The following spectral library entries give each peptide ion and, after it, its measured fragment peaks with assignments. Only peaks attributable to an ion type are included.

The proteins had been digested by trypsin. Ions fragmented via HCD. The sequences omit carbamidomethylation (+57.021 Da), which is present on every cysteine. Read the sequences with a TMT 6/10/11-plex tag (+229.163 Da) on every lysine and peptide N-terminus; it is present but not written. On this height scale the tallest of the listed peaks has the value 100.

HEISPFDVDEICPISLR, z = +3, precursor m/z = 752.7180
120.080 8 imm. F
133.042 13 imm. C(cam)
157.096 6 int(SP-CO)
158.091 5 y1-NH3
173.127 6 int(IS-CO)
175.118 30 y1
183.148 14 int(PI-CO)
185.091 7 int(SP)
187.106 11 int(DV-CO)
201.122 6 int(IS)
211.143 6 int(PI)
215.101 9 int(DV)
217.081 4 int(DE-CO)
217.132 20 int(PF-CO)
230.169 20 tag ion
245.075 18 int(DE)
245.127 9 int(PF)
248.638 8 b2++
280.164 6 int(ISP-H2O)
288.201 6 y2
298.174 10 int(ISP)
339.232 8 a1
339.690 30 b4-H2O++
348.695 14 b4++
358.206 8 y3-NH3
360.153 58 int(PFD)
367.227 36 b1
371.172 17 int(ICP)
375.233 18 y3
388.216 8 b5-H2O++
397.221 16 b5++
447.185 15 int(SPFD)
468.275 9 a2
488.316 9 y4
496.268 87 b2
519.263 5 b7-H2O++
528.268 26 b7++
568.341 10 y5-NH3
574.246 7 int(PFDVD)
581.356 11 a3
585.367 67 y5
609.351 62 b3
635.314 4 b9++
668.388 13 a4
678.372 41 b4-H2O
696.382 100 b4
728.369 7 y6-NH3
745.396 67 y6
858.479 30 y7
912.506 6 a6
940.501 7 b6
969.510 9 y8-H2O
987.521 25 y8
1055.527 33 b7
1102.547 35 y9
1201.615 8 y10
1269.621 7 b9
1316.639 11 y11
Assignment confidence: 99%

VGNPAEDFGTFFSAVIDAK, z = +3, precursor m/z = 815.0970
120.080 100 imm. F
159.075 4 int(GT)
217.096 5 int(FS-H2O)
230.169 26 tag ion
235.106 7 int(FS)
245.075 2 int(ED)
263.101 4 int(DF)
288.133 11 int(FGT-H2O)
306.143 3 int(FGT)
320.122 2 int(DFG)
329.236 5 b1
376.273 26 y1
386.258 3 b2
399.219 8 int(AVID)
413.164 6 int(PAED)
447.310 48 y2
472.306 4 a3
500.300 39 b3
562.336 40 y3
640.394 4 a5
668.388 20 b5
675.419 40 y4
769.433 3 a6
774.486 18 y5
797.429 24 b6
845.525 9 y6
912.455 63 b7
932.554 11 y7
1031.529 3 a8
1059.523 14 b8
1079.622 6 y8
1116.544 12 b9
1189.598 4 a10
1199.580 23 b10-H2O
1217.591 16 b10
1346.650 2 b11-H2O
1364.664 4 b11
Assignment confidence: 99%

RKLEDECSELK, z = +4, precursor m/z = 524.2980
133.042 14 imm. C(cam)
189.086 4 int(SE-CO)
217.081 4 int(SE)
230.169 28 tag ion
329.221 10 b4+++
363.753 5 b2-NH3++
367.563 100 b5+++
376.273 92 y1
410.578 19 b6+++
420.294 8 b3-NH3++
463.920 14 b7+++
484.815 9 b4-NH3++
489.356 66 y2
492.930 7 b8+++
493.328 7 b4++
535.945 3 b9+++
542.328 32 b5-NH3++
550.841 54 b5++
600.388 12 y3-H2O
606.849 11 b6-NH3++
615.362 21 b6++
618.397 18 y3
686.862 4 b7-NH3++
687.420 4 y4-H2O
695.377 10 b7++
705.429 14 y4
729.887 11 b8-H2O++
738.892 8 b8++
803.413 8 b9++
Assignment confidence: 99%

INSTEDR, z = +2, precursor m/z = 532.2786
112.086 11 imm. R-NH3
157.107 3 y1-H2O
158.091 20 y1-NH3
174.086 2 int(NS-CO)
175.118 100 y1
184.070 3 int(NS-H2O)
202.081 5 int(NS)
203.102 2 int(TE-CO)
213.086 2 int(TE-H2O)
230.169 62 tag ion
231.096 5 int(TE)
273.118 11 y2-NH3
290.144 38 y2
315.257 19 a1
343.252 19 b1
346.122 2 int(TED)
402.159 2 y3-NH3
419.184 4 y3
429.300 3 a2
457.294 18 b2
516.331 8 a3
520.233 4 y4
523.274 3 precursor-H2O++
526.316 5 b3-H2O
544.325 16 b3
607.264 8 y5
617.377 10 a4
627.361 8 b4-H2O
645.372 14 b4
703.294 2 y6-H2O
704.279 10 y6-NH3
721.305 17 y6
746.418 9 a5
774.414 12 b5
Assignment confidence: 99%